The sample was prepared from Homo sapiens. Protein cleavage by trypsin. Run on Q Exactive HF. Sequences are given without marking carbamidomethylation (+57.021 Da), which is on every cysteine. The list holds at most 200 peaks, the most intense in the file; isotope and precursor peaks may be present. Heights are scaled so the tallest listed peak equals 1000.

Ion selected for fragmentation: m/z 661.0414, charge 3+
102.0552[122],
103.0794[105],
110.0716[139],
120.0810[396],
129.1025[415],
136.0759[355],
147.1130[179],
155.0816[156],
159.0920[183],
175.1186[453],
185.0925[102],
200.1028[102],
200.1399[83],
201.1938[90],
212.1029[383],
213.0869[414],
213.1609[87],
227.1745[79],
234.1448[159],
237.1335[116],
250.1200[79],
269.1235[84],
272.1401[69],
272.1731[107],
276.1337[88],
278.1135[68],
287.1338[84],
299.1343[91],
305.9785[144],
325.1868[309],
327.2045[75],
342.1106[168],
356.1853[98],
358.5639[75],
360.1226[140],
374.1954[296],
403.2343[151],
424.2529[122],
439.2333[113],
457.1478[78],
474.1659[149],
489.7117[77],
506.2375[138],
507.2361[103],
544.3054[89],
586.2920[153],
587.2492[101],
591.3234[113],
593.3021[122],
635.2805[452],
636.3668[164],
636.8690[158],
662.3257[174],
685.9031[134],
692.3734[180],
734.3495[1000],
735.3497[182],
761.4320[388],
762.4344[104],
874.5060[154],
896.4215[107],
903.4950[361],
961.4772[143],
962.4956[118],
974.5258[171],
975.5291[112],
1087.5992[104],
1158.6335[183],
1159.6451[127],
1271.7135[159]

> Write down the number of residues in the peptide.
Its length is 20 residues.

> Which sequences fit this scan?
QASPNIVIALAGNKADLASK
Confidence: 99%

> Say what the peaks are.
129.1025 y1-H2O, 903.4950 y9, 325.1868 internal-PNI, 1158.6335 y12, 692.3734 b7-H2O, 147.1130 y1, 974.5258 y10, 636.3668 y13++, 234.1448 y2, 1271.7135 y13, 636.8690 y13++ isotope, 685.9031 y14++, 1159.6451 y12 isotope, 593.3021 b6-H2O, 424.2529 internal-PNIV, 975.5291 y10 isotope, 1087.5992 y11, 200.1028 b2, 299.1343 internal-SPN, 544.3054 y11++, 269.1235 b3-H2O, 287.1338 b3, 327.2045 internal-NIV

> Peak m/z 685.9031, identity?
The peak at m/z 685.9031 is the ion y14++, which here means the last 14 residues (VIALAGNKADLASK), charge 2+.

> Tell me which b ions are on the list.
b2 and b3.